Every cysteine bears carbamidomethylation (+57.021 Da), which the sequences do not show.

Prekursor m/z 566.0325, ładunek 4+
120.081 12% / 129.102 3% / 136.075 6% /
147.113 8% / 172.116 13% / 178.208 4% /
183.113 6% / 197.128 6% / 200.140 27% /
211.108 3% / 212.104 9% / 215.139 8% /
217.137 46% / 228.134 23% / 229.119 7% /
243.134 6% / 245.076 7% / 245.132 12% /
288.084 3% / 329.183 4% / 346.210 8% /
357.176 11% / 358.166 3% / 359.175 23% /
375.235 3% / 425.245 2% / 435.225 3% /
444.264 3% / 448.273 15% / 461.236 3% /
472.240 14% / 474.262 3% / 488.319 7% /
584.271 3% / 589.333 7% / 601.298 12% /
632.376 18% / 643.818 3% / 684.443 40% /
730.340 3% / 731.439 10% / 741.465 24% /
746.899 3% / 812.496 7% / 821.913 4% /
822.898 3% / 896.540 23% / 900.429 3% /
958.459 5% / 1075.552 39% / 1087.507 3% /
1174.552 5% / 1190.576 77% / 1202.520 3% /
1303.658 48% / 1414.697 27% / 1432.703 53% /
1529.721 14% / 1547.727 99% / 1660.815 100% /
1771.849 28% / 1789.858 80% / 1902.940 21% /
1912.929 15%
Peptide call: MLNLELDEIDSQRDKDQAK
Confidence: 99%
Elemental formula: C93H157N27O36S
Backbone bonds with an ion: 13 of 18
Protein: Uncharacterized protein LOC113495271 (LOC113495271, A0A7E5VN28)
Position in protein: 410-428
Precursor neutral mass: 2260.101 Da
Order not fixed by the main ion series: M1-L2, S11-D14, Q17-A18
Peak labels:
- y(1) +K, 147.113
- y(3) +QA, 346.210
- y(4) +D, 461.236
- y(5) +K, 589.333
- y(9), 1075.552
- y(10) +D, 1190.576
- y(11) +I, 1303.658
- y(11)^3, 435.225
- y(12) +E, 1432.703
- y(13) +D, 1547.727
- y(14) +L, 1660.815
- y(15) +E, 1789.858
- y(16) +L, 1902.940
- b(2) +ML, 245.132
- b(3) +N, 359.175
- b(5) +LE, 601.298
- b(8) +LDE, 958.459
- y(1)-H2O, 129.102
- y(2)-H2O, 200.140
- y(3)-NH3, 329.183
- y(11)-NH3^2, 643.818
- y(12)-H2O, 1414.697
- y(13)-H2O, 1529.721
- y(14)-H2O^2, 821.913
- y(15)-H2O, 1771.849
- b(5)-NH3, 584.271
- a(2), 217.137
- int. LE-CO, 215.139
- int. LN, 228.134
- int. LD, 229.119
- int. LE, 243.134
- int. DE, 245.076
- int. NLE, 357.176

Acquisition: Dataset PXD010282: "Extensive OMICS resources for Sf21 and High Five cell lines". Organisms in this study: Spodoptera frugiperda and Trichoplusia ni. Peptides were produced with trypsin as the protease. Fragments with a clear isotope pattern were recalculated as singly charged ions.